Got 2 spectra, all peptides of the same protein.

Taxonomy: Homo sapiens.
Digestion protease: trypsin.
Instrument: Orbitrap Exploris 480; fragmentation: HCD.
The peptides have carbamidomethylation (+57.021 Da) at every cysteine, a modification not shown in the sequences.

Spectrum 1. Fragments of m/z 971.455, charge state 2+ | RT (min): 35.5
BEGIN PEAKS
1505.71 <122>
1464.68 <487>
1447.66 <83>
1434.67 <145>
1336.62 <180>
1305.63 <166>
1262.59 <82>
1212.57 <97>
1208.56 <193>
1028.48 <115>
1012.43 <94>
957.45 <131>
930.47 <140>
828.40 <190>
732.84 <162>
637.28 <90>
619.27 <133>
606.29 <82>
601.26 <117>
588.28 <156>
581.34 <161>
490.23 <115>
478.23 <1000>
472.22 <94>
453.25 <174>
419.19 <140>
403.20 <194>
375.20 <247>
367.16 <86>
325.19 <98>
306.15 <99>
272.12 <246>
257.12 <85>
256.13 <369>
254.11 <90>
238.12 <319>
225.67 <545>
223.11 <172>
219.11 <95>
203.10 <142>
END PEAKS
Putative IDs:
1) TTSFAESCKPVQQPSAFG	firm, 99%
Fragment assignments:
| m/z | ion |
|---|---|
| 203.10 | b2 |
| 219.11 | FA internal |
| 223.11 | y2 |
| 238.12 | PSA-H2O internal |
| 256.13 | PSA internal |
| 257.12 | QQ internal |
| 272.12 | b3-H2O |
| 306.15 | SFA internal |
| 325.19 | PVQ internal |
| 403.20 | PSAF internal |
| 419.19 | b4-H2O |
| 453.25 | PVQQ internal |
| 478.23 | y5 |
| 490.23 | b5-H2O |
| 588.28 | y6-H2O |
| 606.29 | y6 |
| 619.27 | b6-H2O |
| 637.28 | b6 |
| 732.84 | b13++ |
| 930.47 | y9 |
| 1012.43 | b9 |
| 1208.56 | b11 |
| 1305.63 | y12 |
| 1336.62 | b12 |
| 1434.67 | y13 |
| 1447.66 | b13-NH3 |
| 1464.68 | b13 |
| 1505.71 | y14 |

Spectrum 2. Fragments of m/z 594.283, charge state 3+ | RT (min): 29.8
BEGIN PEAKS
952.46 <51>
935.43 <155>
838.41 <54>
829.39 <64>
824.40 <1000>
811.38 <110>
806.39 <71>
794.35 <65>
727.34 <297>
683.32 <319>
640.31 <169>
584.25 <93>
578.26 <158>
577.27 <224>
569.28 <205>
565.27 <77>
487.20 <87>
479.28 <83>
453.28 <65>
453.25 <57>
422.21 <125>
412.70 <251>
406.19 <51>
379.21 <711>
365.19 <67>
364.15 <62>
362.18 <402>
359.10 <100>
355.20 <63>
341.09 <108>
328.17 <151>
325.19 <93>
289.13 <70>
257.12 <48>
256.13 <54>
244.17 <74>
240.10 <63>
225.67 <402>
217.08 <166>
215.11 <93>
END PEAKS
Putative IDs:
1) ESCKPVQQPSAFGSMK	firm, 99%
Fragment assignments:
| m/z | ion |
|---|---|
| 217.08 | b2 |
| 256.13 | PSA internal |
| 257.12 | QQ internal |
| 289.13 | CK internal |
| 325.19 | PVQ internal |
| 359.10 | b3-H2O |
| 365.19 | y3 |
| 406.19 | b7-H2O++ |
| 412.70 | y8++ |
| 422.21 | y4 |
| 453.25 | PVQQ internal |
| 453.28 | KPVQ internal |
| 487.20 | b4-H2O |
| 569.28 | y5 |
| 584.25 | b5-H2O |
| 640.31 | y6 |
| 683.32 | b6-H2O |
| 727.34 | y7 |
| 806.39 | y8-H2O |
| 811.38 | b7-H2O |
| 824.40 | y8 |
| 829.39 | b7 |
| 935.43 | y9-NH3 |
| 952.46 | y9 |

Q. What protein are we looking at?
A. Glycogen synthase kinase-3 beta (GSK3B, P49841).

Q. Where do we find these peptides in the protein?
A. TTSFAESCKPVQQPSAFG (7-24), ESCKPVQQPSAFGSMK (12-27).

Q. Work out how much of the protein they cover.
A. 21 of 420 residues; coverage 5%.